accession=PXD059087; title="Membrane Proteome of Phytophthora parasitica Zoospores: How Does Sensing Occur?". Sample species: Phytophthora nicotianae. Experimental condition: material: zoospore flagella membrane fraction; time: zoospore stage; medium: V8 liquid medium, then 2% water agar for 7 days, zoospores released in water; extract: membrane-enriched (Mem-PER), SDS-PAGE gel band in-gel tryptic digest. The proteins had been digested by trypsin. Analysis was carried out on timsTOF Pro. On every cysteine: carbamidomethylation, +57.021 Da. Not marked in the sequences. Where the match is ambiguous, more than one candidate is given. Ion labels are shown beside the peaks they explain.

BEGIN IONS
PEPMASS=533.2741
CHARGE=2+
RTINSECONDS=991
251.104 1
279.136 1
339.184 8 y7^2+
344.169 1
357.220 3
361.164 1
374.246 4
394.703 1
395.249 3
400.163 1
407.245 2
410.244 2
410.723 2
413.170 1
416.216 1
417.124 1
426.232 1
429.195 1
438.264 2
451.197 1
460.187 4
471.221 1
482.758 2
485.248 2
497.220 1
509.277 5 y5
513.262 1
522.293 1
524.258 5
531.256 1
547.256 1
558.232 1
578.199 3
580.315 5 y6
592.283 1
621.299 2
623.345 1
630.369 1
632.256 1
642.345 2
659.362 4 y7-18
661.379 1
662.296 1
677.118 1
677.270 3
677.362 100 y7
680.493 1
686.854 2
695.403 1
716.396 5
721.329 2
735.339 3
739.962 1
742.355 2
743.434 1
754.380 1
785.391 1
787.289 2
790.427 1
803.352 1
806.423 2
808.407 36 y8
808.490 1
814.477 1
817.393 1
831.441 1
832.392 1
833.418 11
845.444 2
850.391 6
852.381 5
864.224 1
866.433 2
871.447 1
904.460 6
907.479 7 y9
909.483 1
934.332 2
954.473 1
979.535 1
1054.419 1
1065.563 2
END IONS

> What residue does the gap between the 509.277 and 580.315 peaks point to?
Taking the difference yields 71.038, in agreement with alanine (A), residue mass 71.037.

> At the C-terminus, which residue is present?
K, that is, lysine.

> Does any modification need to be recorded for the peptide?
None to report.

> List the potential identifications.
GTVMPAGGTFK
Posterior probability: 99%

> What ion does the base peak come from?
The annotation at m/z 677.362 is y7, which stands for the last 7 residues (PAGGTFK), charge 1+.